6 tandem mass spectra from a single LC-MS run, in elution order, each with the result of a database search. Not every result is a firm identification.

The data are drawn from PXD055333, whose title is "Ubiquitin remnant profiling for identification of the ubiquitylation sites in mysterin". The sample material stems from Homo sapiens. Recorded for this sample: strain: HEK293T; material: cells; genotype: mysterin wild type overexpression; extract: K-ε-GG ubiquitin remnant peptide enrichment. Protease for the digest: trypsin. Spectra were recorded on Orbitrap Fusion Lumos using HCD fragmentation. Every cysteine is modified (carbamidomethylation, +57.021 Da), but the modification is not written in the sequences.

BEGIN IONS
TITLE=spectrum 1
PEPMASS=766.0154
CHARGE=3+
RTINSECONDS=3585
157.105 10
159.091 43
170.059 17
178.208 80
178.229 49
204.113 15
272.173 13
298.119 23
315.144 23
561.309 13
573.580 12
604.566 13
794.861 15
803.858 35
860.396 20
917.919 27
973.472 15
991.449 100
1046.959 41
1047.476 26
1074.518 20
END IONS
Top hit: WQFDIECDKTAK[GG]DDSAPR
Estimated probability: 0.90
Lower-ranked matches: -
Cleavages seen: 7 of 17 | Protein match: Mitotic spindle assembly checkpoint protein MAD2A (MAD2L1, Q13257) | Location: 100-117 | Taxon: Homo sapiens | Precursor neutral mass: 2295.024 Da
Fragment matches: W immonium (159.09) | y2 (272.17) | b2-NH3 (298.12) | b2 (315.14) | y13-H2O(2+) (794.86) | y13(2+) (803.86) | y14(2+) (860.40) | y15(2+) (917.92) | y8 (973.47) | y16(2+) (991.45) | y17-NH3(2+) (1046.96) | y9 (1074.52)

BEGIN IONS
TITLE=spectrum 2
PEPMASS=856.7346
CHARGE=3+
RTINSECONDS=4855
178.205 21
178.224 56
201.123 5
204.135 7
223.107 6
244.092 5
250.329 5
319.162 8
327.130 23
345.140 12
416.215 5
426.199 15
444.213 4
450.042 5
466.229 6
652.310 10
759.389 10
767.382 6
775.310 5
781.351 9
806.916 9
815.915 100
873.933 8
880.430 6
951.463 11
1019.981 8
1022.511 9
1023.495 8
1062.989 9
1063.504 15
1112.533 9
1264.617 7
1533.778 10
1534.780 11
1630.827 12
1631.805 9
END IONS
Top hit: GDATVSYEDPPTAK[GG]AAVEWFDGK
Estimated probability: 0.99
Lower-ranked matches: -
Cleavages seen: 14 of 22 | Protein match: RNA-binding protein EWS (EWSR1, Q01844) | Location: 411-433 | Taxon: Homo sapiens | Precursor neutral mass: 2567.182 Da
Fragment matches: int. TV (201.12) | y2 (204.14) | b3 (244.09) | y3 (319.16) | b4-H2O (327.13) | b4 (345.14) | a5 (416.22) | b5-H2O (426.20) | b5 (444.21) | y4 (466.23) | y5 (652.31) | y13(2+) (767.38) | y6 (781.35) | y14-H2O(2+) (806.92) | y14(2+) (815.92) | y7 (880.43) | y8 (951.46) | y9 (1022.51) | y18(2+) (1062.99) | y19(2+) (1112.53) | y10 (1264.62) | y13 (1533.78) | y13 isotope (1534.78) | y14 (1630.83)

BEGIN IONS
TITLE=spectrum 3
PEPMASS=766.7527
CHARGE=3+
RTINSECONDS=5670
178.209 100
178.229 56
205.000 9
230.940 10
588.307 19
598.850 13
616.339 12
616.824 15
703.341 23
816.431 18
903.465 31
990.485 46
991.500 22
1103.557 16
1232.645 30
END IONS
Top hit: RAIEK[GG]LAVEALSSLDGDLAGR
Estimated probability: 0.90
Lower-ranked matches: -
Cleavages seen: 6 of 20 | Protein match: Creatine kinase B-type (CKB, P12277) | Location: 152-172 | Taxon: Homo sapiens | Precursor neutral mass: 2297.236 Da
Fragment matches: y6 (588.31) | y7 (703.34) | y8 (816.43) | y9 (903.47) | y10 (990.49) | y11 (1103.56)

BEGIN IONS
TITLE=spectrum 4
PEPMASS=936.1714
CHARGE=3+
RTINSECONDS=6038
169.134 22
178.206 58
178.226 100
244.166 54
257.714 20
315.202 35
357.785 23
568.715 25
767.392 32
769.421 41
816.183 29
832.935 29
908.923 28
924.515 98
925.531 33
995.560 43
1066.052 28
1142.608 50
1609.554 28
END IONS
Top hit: LQAK[GG]DVPVAEEVSALFAGELNPVAPK
Estimated probability: 0.60
Lower-ranked matches: something else [0.40]
Precursor neutral mass: 2805.492 Da
Fragment matches: y2 (244.17) | y3 (315.20) | b14-H2O(2+) (767.39) | b6 (769.42) | y9 (924.52) | y10 (995.56) | y11 (1142.61)

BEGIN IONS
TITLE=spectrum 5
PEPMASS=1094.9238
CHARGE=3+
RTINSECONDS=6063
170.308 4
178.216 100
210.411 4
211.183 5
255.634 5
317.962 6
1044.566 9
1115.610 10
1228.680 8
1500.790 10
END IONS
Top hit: KAAIISAEGDSK[GG]AAELIANSLATAGDGLIELR
Estimated probability: 0.30
Lower-ranked matches: K[GG]AAIISAEGDSKAAELIANSLATAGDGLIELR [0.25]; something else [0.45]
Same sequence; the site is what is uncertain.
Precursor neutral mass: 3281.750 Da
Fragment matches (top candidate): y10 (1044.57) | y11 (1115.61) | y12 (1228.68) | y15 (1500.79)

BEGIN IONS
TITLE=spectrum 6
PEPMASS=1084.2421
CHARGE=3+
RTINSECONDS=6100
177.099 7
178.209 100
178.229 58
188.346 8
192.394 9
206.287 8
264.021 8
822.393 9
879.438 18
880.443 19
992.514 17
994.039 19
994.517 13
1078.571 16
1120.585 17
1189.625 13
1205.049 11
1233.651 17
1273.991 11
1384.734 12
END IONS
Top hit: QLFK[GG]ELYIDPSKVDNLLQLGFTAQEAR
Estimated probability: 0.60
Lower-ranked matches: something else [0.40]
Precursor neutral mass: 3249.704 Da
Fragment matches: y8 (879.44) | y8 isotope (880.44) | y9 (992.51) | y18(2+) (994.04) | prec-NH3(3+) (1078.57) | y10 (1120.59) | y21(2+) (1189.63) | y11 (1233.65)